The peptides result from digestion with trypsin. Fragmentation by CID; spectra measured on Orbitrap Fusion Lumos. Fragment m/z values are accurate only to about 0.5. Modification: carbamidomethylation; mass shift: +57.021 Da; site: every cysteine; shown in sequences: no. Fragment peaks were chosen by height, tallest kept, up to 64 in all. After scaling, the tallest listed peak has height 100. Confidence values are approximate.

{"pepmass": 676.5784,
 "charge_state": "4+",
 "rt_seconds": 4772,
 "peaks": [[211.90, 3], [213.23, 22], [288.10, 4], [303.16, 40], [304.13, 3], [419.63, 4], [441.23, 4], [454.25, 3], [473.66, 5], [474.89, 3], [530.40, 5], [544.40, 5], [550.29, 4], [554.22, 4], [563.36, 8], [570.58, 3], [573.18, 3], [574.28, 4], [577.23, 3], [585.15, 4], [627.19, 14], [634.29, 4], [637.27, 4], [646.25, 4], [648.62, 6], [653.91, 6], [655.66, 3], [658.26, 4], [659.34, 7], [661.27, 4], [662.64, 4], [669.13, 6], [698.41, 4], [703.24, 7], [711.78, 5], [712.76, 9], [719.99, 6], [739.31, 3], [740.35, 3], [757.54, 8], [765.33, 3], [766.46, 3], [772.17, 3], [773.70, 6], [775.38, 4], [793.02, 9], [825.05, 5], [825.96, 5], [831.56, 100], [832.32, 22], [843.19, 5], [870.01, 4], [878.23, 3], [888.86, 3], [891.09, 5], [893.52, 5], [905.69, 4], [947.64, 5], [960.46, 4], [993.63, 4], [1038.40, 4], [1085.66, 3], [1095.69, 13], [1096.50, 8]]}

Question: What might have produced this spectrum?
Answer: VLNDEFGIEHGIMTTVHAYTGDQR (confidence 99%)

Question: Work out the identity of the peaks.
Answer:
| m/z | ion |
|---|---|
| 303.16 | y2 |
| 739.31 | y6 |
| 993.63 | y18++ |
| 793.02 | y21+++ |
| 213.23 | b2 |
| 757.54 | b7-H2O |

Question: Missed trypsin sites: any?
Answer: There are none.

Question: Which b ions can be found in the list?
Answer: b2.

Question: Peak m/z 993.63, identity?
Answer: What appears at m/z 993.63 is y18++, namely the last 18 residues (GIEHGIMTTVHAYTGDQR), charge 2+.

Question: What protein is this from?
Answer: Glyceraldehyde-3-phosphate dehydrogenase (H641_06730, U1EWK7), residues 164 to 187.